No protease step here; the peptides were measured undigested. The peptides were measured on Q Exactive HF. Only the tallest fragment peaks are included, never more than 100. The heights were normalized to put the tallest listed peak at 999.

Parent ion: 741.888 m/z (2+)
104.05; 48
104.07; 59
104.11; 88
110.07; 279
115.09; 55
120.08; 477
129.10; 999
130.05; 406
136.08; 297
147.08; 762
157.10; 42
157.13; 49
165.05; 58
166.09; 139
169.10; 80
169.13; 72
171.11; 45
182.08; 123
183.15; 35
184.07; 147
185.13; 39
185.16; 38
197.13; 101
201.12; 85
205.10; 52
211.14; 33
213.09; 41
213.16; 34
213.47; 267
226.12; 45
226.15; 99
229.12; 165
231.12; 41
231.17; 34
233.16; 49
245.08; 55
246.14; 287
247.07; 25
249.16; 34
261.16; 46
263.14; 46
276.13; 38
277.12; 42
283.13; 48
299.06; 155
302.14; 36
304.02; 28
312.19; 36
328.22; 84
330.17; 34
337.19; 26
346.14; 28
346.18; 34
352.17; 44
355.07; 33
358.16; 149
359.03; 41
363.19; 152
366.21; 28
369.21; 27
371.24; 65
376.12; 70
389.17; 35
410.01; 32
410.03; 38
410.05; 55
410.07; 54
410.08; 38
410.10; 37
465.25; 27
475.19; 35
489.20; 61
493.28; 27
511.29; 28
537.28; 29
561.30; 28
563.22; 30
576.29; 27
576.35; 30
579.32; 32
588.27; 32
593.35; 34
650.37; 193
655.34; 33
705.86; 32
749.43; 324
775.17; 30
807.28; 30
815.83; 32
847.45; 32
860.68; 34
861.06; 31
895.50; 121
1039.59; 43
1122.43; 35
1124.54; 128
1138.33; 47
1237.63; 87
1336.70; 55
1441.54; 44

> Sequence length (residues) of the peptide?
Length: 13 residues.

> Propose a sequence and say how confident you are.
1. IDEMVGKGFFLVQ [very strong, 99%]

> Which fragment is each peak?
[(104.05, "immonium M"), (120.08, "immonium F"), (130.05, "y1-NH3+"), (147.08, "y1+"), (201.12, "a2+"), (229.12, "b2+"), (246.14, "y2+"), (330.17, "a3+"), (352.17, "int GFF"), (358.16, "b3+"), (376.12, "int DEM"), (465.25, "int GFFL"), (475.19, "int DEMV"), (489.20, "b4+"), (588.27, "b5+"), (895.50, "y8+"), (1124.54, "b10+"), (1237.63, "b11+"), (1336.70, "b12+")]

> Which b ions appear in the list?
b2, b3, b4, b5, b10, b11 and b12.

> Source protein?
Protein XRP2 (RP2, O75695, Homo sapiens), residues 254 to 266.